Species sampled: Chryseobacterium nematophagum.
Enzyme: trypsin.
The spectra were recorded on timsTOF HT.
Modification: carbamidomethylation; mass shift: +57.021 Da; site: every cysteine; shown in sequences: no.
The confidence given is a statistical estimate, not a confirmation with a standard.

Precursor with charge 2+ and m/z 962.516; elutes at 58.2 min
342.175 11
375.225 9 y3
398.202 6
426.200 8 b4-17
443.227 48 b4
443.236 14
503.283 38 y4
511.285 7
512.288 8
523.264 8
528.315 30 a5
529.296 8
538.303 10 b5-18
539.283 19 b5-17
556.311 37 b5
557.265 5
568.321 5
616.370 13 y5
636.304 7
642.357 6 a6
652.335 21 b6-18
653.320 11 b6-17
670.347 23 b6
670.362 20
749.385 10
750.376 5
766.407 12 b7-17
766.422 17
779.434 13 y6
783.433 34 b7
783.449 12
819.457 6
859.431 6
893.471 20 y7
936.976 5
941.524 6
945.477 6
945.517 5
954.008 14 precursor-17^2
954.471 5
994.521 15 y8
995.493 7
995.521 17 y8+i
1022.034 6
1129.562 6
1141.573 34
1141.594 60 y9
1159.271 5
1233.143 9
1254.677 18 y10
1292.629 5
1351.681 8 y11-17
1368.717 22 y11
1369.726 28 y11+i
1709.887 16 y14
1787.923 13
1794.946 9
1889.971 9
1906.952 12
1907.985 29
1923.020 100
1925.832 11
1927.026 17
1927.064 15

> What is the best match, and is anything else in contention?
1) ITNNINIFTNYIQDIK	99%